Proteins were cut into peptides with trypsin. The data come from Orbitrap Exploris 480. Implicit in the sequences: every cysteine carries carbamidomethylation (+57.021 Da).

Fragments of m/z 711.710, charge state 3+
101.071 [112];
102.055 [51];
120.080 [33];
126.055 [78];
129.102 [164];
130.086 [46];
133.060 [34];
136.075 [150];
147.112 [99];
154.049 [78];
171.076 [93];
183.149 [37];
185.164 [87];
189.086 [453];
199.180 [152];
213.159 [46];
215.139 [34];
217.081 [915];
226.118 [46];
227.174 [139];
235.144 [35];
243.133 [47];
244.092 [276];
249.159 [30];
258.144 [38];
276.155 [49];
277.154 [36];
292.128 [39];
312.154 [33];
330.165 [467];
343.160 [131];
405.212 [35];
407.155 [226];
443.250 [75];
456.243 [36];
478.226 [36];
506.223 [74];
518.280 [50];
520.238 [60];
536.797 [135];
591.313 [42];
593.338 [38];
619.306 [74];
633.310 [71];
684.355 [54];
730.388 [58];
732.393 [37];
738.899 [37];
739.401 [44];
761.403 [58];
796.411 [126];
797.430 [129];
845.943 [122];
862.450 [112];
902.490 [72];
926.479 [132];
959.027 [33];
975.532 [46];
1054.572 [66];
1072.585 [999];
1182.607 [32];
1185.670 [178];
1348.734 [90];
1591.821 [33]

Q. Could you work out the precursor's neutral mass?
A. Result 2132.108 Da; calc: (m/z − 1.00728) × 3.

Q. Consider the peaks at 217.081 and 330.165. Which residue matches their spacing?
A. Observed difference: 113.084. Matching residue: leucine or isoleucine (L/I). Residue mass: 113.084.

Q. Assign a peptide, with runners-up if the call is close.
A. SELLVDQYLPLTKDELEK
P(correct): 90%

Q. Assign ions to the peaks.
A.
ion	m/z
imm Q	101.071
imm E	102.055
y(1)-H2O	129.102
y(1)-NH3	130.086
imm Y	136.075
y(1)	147.112
int(LV-CO)	185.164
a(2)	189.086
int(LL-CO)	199.180
int(LV)	213.159
int(LT)	215.139
b(2)	217.081
int(LL)	227.174
int(EL)	243.133
int(DQ)	244.092
int(YL-CO)	249.159
y(2)-H2O	258.144
y(2)	276.155
int(YL)	277.154
int(QY)	292.128
b(3)-H2O	312.154
b(3)	330.165
int(VDQ)	343.160
int(QYL)	405.212
int(DQY)	407.155
b(4)	443.250
int(LVDQ)	456.243
int(VDQY)	506.223
y(4)	518.280
int(DQYL)	520.238
y(9)^2	536.797
y(10)^2	593.338
y(5)	633.310
int(PLTKDE)	684.355
y(12)-NH3^2	730.388
y(12)^2	738.899
y(12)^2 iso1	739.401
y(6)	761.403
y(13)^2	796.411
y(14)^2	845.943
y(7)	862.450
y(15)^2	902.490
y(16)^2	959.027
y(8)	975.532
y(9)-H2O	1054.572
y(9)	1072.585
y(10)	1185.670
y(11)	1348.734
y(13)	1591.821

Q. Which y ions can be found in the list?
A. y1, y2, y4, y5, y6, y7, y8, y9, y10, y11, y12, y13, y14, y15 and y16.

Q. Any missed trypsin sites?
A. 1, on the C-terminal side of K13.